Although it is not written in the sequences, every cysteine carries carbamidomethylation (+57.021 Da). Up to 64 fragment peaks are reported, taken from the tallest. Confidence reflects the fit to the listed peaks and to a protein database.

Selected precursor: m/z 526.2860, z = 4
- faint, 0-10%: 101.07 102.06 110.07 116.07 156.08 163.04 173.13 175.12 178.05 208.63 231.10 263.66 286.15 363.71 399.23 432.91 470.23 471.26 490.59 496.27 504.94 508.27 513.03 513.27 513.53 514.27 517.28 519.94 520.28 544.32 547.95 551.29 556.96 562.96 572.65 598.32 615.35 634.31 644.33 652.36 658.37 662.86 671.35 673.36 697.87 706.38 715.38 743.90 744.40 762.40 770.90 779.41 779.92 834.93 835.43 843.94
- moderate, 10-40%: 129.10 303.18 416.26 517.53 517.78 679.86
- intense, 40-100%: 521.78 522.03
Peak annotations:
- y1, 175.12
- y2, 303.18
- y3, 416.26
- y3 2+, 208.63
- y4, 544.32
- y5, 673.36
- y10 2+, 644.33
- y11 2+, 679.86
- y12 2+, 743.90
- y12 3+, 496.27
- y14 3+, 572.65
- y15 3+, 615.35
- y16 3+, 658.37
- b12 2+, 715.38
- b13 2+, 779.92
- b13 3+, 520.28
- b14 2+, 843.94
- b14 3+, 562.96
- y2-NH3, 286.15
- y11-NH3 2+, 671.35
- b4-H2O, 470.23
- b5-H2O, 598.32
- b6-H2O 2+, 363.71
- b11-H2O 2+, 662.86
- b12-H2O 2+, 706.38
- b13-H2O 2+, 770.90
- b14-H2O 2+, 834.93
- a1, 102.06
- a2, 231.10
- prec-H2O 4+, 521.78
- prec-NH3 4+, 522.03
- imm Q, 101.07
- y12 2+ iso1, 744.40
- b14-H2O 2+ iso1, 835.43
Plausible peptides:
- EEKTKKAERELSEQIQR	99%
Modified residues: none; Molecular formula: C87H152N28O32; Explained intensity: 69%; Backbone bonds with an ion: 11 of 16; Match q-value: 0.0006; Protein: Ezrin (EZR, P15311); Position in protein: 355-371; Measured neutral mass: 2101.115 Da

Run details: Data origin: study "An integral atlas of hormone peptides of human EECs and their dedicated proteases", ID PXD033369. The sample was prepared from Homo sapiens. Recorded for this sample: genotype: CPE knockout. Digestion protocol: none (no protease). Mass spectrometer: Orbitrap Exploris 480.